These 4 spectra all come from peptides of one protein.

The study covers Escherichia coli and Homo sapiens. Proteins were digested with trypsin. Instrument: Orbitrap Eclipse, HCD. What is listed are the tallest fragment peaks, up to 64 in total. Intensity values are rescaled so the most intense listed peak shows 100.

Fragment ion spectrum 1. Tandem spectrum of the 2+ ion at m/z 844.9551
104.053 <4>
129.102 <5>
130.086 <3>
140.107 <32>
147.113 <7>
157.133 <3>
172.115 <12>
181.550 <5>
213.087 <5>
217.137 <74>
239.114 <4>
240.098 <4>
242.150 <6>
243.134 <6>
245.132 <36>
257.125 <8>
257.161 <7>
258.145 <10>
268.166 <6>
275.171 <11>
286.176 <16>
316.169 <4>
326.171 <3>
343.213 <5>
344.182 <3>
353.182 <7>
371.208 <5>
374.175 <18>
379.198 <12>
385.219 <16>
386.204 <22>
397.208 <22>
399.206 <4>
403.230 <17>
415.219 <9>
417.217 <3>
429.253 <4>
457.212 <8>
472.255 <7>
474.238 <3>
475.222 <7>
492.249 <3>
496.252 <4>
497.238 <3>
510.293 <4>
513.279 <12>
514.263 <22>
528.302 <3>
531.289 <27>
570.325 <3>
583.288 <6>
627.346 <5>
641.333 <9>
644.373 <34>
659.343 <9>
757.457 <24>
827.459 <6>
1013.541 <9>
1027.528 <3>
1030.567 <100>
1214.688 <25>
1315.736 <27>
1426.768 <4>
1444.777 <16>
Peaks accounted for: 1030.567 (y8); 217.137 (a2); 245.132 (b2); 644.373 (y5); 1315.736 (y10); 531.289 (y4); 1214.688 (y9); 757.457 (y6); 397.208 (int ETK(+56.03)-H2O); 386.204 (y3-NH3); 514.263 (y4-NH3); 374.175 (b3); 403.230 (y3); 286.176 (int TK(+56.03)); 1444.777 (y11); 385.219 (y3-H2O); 513.279 (y4-H2O); 275.171 (y2); 258.145 (y2-NH3); 641.333 (b5-H2O); 415.219 (int ETK(+56.03)); 659.343 (b5); 1013.541 (y8-NH3); 257.125 (int QQ); 457.212 (b4-H2O); 257.161 (y2-H2O); 472.255 (int TK(+56.03)W); 475.222 (b4); 147.113 (y1); 242.150 (int LQ); 243.134 (int LE); 268.166 (int TK(+56.03)-H2O); 827.459 (y7-NH3); 371.208 (int K(+56.03)W); 343.213 (int K(+56.03)W-CO); 627.346 (y5-NH3); 129.102 (y1-H2O); 1426.768 (y11-H2O); 104.053 (Imm-M); 1027.528 (b8-H2O); 344.182 (int LET); 130.086 (y1-NH3); 326.171 (int LET-H2O); 528.302 (int LETK(+56.03))
Best match: MLETK(+56.03)WSLLQQQK
Certainty: probable

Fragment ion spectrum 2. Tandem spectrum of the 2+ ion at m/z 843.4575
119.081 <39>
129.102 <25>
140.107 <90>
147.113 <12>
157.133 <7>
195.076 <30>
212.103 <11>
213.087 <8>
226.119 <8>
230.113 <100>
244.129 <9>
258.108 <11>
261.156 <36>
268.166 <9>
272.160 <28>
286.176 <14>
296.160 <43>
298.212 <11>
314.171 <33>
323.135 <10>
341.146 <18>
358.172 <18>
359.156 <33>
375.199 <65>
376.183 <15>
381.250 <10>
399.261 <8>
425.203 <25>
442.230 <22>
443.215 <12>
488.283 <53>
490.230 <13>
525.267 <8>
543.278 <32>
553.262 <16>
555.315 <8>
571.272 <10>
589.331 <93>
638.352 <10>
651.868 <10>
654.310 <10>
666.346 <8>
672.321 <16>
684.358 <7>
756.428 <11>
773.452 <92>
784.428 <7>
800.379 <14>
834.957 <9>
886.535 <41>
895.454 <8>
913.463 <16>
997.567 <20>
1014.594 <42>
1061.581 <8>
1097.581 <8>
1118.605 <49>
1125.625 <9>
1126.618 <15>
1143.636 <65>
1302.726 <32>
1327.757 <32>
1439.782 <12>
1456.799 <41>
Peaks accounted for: 230.113 (b2); 589.331 (y5); 773.452 (y6); 375.199 (y3); 1143.636 (y9); 488.283 (y4); 296.160 (int EK(+56.03)-H2O); 1014.594 (y8); 1456.799 (y11); 886.535 (y7); 261.156 (y2); 314.171 (int EK(+56.03)); 359.156 (b3); 1327.757 (y10); 543.278 (b4); 129.102 (y1-H2O); 425.203 (int EK(+56.03)E-H2O); 442.230 (int QEK(+56.03)); 997.567 (y8-NH3); 341.146 (b3-H2O); 358.172 (y3-NH3); 672.321 (b5); 913.463 (b7); 1126.618 (y9-NH3); 800.379 (b6); 286.176 (int K(+56.03)T); 443.215 (int EK(+56.03)E); 1439.782 (y11-NH3); 147.113 (y1); 756.428 (y6-NH3); 298.212 (int IK(+56.03)); 212.103 (b2-H2O); 258.108 (int QE); 381.250 (int IK(+56.03)T-H2O); 654.310 (b5-H2O); 571.272 (int QEK(+56.03)E); 244.129 (y2-NH3); 268.166 (int K(+56.03)T-H2O); 1125.625 (y9-H2O); 399.261 (int IK(+56.03)T); 555.315 (int K(+56.03)EQI); 525.267 (b4-H2O); 1097.581 (b8); 213.087 (b2-NH3); 895.454 (b7-H2O)
Best match: TQEK(+56.03)EQIK(+56.03)TLNNK
Certainty: probable

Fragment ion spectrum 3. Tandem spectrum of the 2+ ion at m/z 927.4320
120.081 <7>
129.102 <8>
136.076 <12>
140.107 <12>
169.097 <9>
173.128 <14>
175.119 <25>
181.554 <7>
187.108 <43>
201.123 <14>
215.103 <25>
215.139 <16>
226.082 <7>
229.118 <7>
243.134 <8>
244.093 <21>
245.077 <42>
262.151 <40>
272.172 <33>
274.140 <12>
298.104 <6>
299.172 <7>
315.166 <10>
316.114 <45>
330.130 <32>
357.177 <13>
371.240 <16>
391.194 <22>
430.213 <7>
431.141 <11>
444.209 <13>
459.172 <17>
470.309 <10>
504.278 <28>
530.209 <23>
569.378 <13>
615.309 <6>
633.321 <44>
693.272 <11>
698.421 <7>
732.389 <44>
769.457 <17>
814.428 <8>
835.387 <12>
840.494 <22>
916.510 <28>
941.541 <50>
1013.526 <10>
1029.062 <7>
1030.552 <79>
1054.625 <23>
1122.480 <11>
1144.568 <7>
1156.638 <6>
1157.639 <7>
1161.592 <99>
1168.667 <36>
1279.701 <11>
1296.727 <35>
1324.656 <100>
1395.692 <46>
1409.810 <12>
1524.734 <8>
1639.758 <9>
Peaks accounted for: 1324.656 (y10); 1161.592 (y9); 1030.552 (y8); 1395.692 (y11); 316.114 (int DEA); 633.321 (y5); 732.389 (y6); 187.108 (a2); 245.077 (int DE); 262.151 (y2); 330.130 (b3); 916.510 (y7); 504.278 (y4); 175.119 (y1); 215.103 (b2); 530.209 (b5); 391.194 (y3); 459.172 (b4); 215.139 (int EL-CO); 201.123 (int VE-CO); 136.076 (Imm-Y); 693.272 (b6); 1122.480 (b9); 1013.526 (y8-NH3); 1639.758 (y13); 1524.734 (y12); 243.134 (int EL); 1144.568 (y9-NH3); 229.118 (int VE); 299.172 (int NK(+56.03)); 430.213 (int MNK(+56.03)); 615.309 (y5-H2O); 298.104 (int DEA-H2O)
Best match: DVDEAYMNK(+56.03)VELESR
Certainty: probable

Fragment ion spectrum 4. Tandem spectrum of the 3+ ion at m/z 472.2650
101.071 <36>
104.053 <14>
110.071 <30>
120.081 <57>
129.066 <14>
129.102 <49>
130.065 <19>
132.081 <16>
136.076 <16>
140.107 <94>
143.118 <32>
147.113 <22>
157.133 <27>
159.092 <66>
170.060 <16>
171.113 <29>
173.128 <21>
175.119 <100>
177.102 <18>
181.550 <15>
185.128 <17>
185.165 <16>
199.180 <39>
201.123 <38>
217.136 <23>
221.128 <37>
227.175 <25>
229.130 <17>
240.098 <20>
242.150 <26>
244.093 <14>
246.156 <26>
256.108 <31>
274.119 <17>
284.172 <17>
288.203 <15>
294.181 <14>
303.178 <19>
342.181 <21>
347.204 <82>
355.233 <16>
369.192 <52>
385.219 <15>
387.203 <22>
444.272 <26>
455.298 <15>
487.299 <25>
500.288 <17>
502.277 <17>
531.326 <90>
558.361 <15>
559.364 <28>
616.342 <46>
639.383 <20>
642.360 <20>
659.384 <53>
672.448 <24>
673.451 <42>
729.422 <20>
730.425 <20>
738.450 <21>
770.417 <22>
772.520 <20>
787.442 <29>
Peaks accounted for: 175.119 (y1); 531.326 (y4); 347.204 (y3); 159.092 (Imm-W); 659.384 (y5); 369.192 (b3-H2O); 101.071 (Imm-Q); 256.108 (b2-H2O); 787.442 (y6); 246.156 (y2); 770.417 (y6-NH3); 387.203 (b3); 642.360 (y5-NH3); 500.288 (b4); 229.130 (y2-NH3); 274.119 (b2); 355.233 (int LLQ); 385.219 (y6-H2O++)
Best match: WSLLQQQK(+56.03)TAR
Certainty: probable

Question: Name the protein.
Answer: Keratin, type II cytoskeletal 8 (KRT8, P05787, Homo sapiens).

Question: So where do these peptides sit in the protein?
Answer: TQEKEQIKTLNNK (89-101), MLETKWSLLQQQK (118-130), WSLLQQQKTAR (123-133), DVDEAYMNKVELESR (199-213).

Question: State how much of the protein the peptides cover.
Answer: Covered residues: 44/483 (9%).